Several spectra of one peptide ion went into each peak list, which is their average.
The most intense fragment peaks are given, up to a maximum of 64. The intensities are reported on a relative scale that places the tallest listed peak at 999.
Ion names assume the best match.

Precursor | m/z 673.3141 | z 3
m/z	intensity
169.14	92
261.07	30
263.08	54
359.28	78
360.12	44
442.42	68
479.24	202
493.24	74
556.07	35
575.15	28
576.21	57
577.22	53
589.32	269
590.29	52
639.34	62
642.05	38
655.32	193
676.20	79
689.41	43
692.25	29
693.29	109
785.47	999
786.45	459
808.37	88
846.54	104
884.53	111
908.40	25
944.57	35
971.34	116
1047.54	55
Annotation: 479.24: b4, 576.21: b5-H2O, 589.32: y5, 590.29: y5 M+1, 693.29: b6, 785.47: y7, 786.45: y7 M+1, 808.37: b7, 884.53: y8, 971.34: b8, 1047.54: y9
Best hit: SFDEDVDYYVPVAEIEK (highly likely, 90%)
Elemental formula: C92H132N18O33
Calculated monoisotopic mass: 2016.9204 Da
Explained intensity: 68%
Bond coverage: 7 of 16
Order not fixed by the main ion series: S1-E4, D5-V6, P11-V12, A13-K17

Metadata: The sample under study is from Escherichia coli. Tandem mass spectra were obtained by HCD. Fragment masses are of low resolution, good to about 0.5 m/z.